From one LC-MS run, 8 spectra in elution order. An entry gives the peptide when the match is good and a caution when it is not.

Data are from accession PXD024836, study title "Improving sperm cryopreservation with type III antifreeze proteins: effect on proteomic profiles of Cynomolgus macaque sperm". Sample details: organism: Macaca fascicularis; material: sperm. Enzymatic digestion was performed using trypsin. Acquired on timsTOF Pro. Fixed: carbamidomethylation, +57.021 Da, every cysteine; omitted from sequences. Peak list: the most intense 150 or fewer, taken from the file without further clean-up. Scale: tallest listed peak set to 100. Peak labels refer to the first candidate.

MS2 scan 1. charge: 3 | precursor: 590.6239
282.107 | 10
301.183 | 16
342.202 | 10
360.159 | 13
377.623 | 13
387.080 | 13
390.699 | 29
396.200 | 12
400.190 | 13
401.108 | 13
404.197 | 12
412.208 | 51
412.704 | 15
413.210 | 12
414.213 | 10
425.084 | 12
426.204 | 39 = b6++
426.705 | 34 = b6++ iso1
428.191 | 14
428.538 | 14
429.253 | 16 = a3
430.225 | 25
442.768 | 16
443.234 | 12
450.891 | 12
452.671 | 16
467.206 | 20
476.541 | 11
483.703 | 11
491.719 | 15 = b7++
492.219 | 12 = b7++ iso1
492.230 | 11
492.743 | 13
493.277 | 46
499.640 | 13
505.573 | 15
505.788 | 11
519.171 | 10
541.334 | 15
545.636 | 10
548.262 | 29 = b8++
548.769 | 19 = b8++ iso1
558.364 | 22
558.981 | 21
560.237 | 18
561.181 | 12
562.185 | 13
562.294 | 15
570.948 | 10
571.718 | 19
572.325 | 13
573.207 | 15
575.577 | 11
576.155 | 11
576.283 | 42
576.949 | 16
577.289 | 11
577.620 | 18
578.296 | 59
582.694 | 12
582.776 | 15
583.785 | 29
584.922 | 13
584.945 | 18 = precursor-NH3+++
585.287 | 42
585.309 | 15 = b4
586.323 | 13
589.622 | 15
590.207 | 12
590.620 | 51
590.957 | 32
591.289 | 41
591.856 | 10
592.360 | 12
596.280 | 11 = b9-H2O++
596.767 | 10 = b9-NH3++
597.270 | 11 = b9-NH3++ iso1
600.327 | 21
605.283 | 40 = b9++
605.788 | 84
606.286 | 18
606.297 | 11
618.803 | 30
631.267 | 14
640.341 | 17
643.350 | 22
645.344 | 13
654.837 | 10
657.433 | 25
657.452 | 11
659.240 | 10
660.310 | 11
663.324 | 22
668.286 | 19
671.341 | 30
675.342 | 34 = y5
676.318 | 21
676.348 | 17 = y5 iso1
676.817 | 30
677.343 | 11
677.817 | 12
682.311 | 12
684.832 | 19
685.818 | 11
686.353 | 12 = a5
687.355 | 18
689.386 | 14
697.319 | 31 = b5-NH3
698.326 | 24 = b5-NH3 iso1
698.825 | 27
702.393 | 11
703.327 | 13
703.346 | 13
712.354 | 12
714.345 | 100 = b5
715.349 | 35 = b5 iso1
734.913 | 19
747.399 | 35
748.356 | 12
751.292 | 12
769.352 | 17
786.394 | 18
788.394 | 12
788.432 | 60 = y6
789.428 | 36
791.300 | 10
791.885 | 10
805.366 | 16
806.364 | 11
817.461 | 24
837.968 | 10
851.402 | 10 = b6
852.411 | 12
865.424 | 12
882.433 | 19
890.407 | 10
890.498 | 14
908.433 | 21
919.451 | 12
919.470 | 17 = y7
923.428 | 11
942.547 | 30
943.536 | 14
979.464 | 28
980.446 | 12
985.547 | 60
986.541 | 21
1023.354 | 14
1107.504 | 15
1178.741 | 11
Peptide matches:
- RK(carb)EQEHMINWVEK, 85%

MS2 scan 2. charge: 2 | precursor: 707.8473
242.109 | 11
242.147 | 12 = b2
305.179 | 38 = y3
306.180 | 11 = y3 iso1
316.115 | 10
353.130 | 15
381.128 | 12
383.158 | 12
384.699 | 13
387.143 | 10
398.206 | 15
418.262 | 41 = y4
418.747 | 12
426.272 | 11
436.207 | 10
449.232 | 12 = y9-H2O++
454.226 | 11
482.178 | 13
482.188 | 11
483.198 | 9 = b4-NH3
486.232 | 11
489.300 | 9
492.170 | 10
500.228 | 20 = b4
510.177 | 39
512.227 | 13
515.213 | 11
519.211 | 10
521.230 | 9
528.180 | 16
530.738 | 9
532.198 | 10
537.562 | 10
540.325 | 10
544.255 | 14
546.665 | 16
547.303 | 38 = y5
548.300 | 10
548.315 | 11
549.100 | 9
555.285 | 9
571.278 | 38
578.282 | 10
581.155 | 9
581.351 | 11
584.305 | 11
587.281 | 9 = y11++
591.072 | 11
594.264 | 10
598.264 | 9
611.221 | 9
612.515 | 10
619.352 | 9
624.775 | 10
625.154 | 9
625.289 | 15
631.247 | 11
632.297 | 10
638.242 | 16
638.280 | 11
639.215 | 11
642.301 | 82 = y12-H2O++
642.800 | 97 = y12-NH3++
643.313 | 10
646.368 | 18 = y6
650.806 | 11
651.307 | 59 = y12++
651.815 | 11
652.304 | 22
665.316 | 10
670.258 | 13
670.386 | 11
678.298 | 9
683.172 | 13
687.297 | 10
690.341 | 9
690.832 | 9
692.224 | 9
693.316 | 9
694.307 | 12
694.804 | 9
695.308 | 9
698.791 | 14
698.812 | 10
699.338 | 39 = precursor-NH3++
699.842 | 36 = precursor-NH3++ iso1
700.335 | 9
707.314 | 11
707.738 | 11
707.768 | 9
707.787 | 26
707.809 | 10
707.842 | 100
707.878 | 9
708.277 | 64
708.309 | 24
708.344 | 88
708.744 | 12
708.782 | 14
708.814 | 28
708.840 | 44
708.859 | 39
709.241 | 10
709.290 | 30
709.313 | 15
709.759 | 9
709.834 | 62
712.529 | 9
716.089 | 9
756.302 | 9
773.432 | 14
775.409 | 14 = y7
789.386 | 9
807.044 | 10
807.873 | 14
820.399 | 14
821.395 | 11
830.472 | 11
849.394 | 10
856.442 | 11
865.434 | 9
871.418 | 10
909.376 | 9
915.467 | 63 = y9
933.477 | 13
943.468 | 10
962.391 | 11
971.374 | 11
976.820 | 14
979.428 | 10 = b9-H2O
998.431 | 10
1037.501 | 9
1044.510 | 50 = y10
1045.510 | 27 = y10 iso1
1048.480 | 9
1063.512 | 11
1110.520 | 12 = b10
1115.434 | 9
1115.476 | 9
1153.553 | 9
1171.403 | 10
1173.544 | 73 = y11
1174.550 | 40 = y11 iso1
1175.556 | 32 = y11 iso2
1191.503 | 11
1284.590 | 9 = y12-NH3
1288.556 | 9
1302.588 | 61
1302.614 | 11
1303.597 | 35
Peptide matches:
- IQEEGT(-h2o)EVELTGK, 70%
- IQEE(-h2o)GTEVELTGK, 10%

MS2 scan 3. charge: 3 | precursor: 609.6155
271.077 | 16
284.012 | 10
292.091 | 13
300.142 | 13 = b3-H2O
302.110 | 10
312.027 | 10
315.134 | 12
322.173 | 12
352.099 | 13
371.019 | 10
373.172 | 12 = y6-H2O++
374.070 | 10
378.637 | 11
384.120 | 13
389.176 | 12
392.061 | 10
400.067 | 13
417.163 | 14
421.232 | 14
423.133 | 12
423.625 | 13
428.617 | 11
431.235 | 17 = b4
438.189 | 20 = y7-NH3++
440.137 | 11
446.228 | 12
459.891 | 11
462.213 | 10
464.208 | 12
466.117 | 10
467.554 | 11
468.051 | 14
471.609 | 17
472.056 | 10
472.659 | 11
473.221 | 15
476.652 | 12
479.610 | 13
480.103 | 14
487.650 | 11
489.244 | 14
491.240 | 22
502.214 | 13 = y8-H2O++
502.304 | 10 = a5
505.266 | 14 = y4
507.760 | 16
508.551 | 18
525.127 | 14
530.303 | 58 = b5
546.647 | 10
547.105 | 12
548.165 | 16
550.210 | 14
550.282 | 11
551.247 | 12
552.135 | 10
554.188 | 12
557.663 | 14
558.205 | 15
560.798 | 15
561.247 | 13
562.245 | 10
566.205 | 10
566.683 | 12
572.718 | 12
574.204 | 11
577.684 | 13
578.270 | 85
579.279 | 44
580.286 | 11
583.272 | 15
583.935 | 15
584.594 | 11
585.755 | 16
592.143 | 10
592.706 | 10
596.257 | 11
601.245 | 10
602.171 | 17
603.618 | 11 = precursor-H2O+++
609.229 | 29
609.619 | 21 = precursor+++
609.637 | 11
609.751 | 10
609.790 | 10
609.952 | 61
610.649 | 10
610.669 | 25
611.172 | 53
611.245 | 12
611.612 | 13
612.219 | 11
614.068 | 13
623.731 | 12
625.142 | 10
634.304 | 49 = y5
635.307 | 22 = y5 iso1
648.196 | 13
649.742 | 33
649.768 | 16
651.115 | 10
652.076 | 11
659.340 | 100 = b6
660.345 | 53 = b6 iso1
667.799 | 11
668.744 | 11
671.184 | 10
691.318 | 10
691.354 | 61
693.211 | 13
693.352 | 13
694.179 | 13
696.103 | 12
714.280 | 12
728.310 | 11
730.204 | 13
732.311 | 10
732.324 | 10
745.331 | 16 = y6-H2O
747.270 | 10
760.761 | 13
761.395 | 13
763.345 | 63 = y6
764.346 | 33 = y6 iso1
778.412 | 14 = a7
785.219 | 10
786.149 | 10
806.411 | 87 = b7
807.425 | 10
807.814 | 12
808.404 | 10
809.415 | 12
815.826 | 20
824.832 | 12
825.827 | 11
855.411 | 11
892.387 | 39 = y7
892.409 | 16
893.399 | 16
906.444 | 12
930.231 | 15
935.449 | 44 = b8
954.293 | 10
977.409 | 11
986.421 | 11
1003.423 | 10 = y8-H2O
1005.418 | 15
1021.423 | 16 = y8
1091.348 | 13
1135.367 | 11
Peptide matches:
- HT(-h2o)PLVEFEEEESDKR, 85%

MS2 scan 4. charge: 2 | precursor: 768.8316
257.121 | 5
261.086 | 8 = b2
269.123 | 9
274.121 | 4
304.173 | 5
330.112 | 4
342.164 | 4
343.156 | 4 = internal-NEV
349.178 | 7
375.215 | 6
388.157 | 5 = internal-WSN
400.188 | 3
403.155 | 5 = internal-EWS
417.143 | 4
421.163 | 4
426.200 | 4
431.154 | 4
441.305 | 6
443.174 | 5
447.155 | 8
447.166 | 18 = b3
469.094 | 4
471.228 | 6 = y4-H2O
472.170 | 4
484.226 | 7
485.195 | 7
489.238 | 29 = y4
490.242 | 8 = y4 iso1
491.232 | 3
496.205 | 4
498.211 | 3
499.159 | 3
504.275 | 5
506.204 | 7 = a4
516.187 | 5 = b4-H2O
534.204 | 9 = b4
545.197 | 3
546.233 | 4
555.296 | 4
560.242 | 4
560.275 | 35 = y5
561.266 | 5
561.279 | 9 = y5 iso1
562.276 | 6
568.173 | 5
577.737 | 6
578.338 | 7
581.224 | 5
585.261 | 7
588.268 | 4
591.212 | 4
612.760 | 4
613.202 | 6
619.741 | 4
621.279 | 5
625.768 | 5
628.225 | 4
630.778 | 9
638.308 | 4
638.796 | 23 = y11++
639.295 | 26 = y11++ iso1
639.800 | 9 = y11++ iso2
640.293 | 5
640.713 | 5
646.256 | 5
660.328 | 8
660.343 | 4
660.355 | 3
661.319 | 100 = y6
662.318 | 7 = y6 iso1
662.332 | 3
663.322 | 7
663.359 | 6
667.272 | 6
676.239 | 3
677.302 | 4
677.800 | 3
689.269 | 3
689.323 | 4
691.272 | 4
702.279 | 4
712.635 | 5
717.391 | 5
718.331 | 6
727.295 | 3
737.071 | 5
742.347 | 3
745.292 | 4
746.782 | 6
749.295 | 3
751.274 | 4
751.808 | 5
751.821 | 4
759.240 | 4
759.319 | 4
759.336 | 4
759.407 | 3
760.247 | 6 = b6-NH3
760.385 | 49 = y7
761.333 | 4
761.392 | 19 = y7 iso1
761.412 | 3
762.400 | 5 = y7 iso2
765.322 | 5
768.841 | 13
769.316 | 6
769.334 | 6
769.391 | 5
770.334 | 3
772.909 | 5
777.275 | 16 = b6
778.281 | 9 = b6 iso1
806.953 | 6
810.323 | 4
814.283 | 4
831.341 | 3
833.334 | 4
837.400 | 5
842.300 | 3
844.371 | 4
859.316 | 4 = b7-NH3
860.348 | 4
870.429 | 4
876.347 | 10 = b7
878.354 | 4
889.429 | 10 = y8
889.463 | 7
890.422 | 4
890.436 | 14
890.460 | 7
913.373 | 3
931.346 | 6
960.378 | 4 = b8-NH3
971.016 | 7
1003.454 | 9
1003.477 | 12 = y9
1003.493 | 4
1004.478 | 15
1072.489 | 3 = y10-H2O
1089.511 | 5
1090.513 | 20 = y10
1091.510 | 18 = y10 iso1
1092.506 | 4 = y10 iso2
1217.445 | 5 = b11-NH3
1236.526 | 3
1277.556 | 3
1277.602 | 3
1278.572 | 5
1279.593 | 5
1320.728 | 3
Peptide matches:
- MEWSNEVTAN(deam)AQR, 55%
- MEWSNEVTANAQ(deam)R, 40%

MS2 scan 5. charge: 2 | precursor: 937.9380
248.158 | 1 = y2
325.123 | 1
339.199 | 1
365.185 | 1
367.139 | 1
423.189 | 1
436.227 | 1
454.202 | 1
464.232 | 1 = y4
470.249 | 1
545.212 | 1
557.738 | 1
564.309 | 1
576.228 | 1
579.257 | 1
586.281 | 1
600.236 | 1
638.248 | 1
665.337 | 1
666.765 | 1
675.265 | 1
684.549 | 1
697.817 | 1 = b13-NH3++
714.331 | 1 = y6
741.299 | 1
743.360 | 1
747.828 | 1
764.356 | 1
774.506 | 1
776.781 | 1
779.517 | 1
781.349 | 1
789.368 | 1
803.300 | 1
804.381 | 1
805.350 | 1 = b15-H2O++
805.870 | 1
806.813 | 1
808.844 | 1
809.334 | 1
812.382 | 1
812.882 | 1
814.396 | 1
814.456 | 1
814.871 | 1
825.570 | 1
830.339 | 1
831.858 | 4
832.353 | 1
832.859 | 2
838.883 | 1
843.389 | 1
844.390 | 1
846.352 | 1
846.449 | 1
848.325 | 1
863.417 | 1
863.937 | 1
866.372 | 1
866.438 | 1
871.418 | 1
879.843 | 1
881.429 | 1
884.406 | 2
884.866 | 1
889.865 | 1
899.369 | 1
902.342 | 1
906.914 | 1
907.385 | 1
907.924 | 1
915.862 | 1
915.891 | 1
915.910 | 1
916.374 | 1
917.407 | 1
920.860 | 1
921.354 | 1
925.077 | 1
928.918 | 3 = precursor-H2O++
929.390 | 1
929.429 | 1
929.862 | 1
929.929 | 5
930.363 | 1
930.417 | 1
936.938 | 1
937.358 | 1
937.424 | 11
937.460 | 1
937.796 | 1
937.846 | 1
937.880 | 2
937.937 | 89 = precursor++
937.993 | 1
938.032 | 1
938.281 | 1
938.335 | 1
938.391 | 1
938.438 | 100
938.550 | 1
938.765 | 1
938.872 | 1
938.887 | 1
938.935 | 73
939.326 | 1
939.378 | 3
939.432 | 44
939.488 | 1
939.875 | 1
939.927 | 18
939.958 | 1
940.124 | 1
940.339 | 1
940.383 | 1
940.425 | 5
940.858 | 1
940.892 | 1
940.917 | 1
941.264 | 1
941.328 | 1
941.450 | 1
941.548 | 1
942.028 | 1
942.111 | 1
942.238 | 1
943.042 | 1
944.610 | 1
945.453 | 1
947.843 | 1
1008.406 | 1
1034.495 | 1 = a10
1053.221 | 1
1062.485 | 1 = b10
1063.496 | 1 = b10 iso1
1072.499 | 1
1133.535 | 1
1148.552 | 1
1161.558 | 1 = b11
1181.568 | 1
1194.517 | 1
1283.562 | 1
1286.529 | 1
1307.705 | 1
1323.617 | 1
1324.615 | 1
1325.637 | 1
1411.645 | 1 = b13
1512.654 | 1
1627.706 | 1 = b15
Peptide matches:
- PGQGPDRPQEVSYTDTK, 25%

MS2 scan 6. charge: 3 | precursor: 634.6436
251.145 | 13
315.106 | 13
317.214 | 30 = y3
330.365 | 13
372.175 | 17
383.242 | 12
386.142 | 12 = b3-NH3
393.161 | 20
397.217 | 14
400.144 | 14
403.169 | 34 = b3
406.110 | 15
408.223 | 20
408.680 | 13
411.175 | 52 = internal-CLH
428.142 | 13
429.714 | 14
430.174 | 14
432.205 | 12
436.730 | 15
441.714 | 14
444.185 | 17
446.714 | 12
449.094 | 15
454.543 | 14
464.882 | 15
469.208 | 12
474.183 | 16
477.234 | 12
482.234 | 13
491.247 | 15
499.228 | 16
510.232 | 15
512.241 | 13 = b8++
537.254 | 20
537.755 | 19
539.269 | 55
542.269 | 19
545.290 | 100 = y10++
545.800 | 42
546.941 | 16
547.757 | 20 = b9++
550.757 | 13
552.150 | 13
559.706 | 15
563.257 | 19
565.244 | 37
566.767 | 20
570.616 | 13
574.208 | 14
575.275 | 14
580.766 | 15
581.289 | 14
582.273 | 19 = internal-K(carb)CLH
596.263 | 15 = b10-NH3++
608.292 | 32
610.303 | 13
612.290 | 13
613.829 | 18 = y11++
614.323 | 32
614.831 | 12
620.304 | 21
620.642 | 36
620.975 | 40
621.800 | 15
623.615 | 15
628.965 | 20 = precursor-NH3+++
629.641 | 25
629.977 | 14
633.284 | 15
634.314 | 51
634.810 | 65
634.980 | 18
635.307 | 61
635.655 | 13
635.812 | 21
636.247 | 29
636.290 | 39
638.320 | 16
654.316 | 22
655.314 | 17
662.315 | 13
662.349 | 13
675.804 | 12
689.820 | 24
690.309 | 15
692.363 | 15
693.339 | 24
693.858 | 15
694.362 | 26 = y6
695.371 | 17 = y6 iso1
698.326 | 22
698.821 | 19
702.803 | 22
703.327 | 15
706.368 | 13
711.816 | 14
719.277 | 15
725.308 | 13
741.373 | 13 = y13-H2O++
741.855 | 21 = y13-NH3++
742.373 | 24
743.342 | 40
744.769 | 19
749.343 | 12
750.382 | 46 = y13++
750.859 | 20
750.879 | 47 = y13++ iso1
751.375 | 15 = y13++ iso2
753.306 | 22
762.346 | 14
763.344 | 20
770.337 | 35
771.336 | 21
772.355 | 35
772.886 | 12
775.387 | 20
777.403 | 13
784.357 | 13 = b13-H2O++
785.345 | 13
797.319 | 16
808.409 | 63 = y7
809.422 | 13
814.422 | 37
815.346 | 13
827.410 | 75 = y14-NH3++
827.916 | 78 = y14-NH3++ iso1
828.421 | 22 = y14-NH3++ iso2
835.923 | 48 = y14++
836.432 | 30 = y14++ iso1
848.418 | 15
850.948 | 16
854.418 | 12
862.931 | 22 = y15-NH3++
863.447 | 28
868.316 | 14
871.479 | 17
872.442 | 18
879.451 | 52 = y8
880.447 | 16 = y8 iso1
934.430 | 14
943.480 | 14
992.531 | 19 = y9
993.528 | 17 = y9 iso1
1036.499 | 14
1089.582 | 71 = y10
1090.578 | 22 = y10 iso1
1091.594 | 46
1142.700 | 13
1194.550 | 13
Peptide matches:
- CAK(carb)CLHPLANETFVAK, 90%

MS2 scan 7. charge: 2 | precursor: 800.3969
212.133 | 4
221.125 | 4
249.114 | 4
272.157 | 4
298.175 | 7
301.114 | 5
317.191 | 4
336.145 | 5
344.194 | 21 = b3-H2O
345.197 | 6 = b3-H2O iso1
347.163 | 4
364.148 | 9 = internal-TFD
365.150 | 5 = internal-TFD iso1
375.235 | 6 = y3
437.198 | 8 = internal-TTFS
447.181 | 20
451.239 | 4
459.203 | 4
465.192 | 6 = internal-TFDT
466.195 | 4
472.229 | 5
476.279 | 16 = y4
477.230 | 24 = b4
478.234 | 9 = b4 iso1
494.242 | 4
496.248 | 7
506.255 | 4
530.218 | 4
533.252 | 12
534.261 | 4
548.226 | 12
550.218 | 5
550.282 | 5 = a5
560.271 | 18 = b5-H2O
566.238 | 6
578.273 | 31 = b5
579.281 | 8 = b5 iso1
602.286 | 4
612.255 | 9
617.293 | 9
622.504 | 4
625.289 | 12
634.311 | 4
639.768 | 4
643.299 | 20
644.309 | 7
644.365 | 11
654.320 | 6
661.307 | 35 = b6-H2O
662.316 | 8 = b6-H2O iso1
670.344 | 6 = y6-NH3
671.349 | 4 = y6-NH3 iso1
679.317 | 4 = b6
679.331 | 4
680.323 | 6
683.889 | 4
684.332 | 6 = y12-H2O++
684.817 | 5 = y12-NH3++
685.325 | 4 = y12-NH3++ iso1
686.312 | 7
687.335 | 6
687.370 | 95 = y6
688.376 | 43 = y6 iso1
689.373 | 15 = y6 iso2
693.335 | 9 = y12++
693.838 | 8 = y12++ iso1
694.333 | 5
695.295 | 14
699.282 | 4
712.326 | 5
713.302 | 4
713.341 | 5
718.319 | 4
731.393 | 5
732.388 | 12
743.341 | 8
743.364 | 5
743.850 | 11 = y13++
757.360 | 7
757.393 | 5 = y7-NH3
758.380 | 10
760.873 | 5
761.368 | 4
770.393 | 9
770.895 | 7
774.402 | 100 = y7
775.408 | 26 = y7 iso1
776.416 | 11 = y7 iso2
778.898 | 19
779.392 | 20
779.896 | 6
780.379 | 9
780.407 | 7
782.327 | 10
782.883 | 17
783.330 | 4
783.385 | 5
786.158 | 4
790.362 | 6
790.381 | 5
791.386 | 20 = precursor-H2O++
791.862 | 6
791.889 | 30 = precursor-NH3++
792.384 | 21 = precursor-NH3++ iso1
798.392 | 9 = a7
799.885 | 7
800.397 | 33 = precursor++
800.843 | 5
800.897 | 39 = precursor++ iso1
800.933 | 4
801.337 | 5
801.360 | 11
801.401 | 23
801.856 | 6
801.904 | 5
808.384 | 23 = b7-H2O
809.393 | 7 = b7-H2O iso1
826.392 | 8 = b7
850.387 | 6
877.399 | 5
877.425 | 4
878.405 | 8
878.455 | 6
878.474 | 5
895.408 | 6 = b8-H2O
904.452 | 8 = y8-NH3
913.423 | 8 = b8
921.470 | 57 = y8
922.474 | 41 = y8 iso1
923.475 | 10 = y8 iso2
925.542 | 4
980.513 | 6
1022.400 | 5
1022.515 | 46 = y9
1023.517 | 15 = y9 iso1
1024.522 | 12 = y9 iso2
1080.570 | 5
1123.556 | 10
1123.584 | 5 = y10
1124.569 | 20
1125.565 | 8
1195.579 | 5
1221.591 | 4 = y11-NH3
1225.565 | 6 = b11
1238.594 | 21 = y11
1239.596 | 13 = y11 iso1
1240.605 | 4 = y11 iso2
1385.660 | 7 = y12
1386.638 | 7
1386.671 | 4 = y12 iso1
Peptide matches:
- LTFDTTFSPNTGK(carb)K, 90%

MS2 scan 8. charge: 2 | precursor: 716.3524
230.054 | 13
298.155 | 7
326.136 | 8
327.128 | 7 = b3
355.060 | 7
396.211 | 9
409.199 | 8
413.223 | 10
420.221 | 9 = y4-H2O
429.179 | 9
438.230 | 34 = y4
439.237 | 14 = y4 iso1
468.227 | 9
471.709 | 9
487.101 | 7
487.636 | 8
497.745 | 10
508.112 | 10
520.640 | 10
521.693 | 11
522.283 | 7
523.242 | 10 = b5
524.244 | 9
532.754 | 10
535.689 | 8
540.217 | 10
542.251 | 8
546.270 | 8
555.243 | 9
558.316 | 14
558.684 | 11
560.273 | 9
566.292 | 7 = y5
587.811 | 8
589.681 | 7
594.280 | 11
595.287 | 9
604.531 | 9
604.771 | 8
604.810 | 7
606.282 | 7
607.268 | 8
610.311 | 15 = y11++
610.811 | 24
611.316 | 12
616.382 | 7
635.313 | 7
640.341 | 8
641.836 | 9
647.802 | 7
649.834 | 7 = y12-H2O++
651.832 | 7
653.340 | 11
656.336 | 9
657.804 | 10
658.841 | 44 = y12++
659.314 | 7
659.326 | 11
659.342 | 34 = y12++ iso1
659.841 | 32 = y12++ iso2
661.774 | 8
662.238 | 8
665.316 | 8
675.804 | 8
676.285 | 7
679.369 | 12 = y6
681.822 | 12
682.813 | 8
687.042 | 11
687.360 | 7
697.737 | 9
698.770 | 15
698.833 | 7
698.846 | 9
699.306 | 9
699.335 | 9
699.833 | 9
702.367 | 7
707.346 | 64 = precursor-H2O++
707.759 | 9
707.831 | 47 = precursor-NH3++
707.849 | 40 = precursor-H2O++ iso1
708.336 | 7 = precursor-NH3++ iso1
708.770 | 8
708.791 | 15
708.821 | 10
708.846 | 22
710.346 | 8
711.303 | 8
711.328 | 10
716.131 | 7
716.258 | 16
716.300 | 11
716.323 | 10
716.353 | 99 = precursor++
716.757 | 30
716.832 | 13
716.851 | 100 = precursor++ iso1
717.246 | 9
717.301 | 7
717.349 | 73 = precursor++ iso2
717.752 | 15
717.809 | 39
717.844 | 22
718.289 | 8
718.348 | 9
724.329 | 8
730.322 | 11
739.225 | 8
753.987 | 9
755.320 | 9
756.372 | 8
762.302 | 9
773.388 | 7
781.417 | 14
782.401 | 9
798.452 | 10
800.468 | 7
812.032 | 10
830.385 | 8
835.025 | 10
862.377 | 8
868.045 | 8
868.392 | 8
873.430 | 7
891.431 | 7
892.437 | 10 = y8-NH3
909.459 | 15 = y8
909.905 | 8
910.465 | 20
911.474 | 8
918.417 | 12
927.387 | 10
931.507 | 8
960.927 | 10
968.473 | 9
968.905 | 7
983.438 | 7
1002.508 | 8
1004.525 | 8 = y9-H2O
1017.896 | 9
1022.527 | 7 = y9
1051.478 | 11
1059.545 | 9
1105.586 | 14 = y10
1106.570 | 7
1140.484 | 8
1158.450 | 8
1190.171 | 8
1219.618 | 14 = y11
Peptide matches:
- DPNT(-h2o)IETLQSFGK, 35%
- DPNTIET(-h2o)LQSFGK, 30%
- DPNTIE(-h2o)TLQSFGK, 15%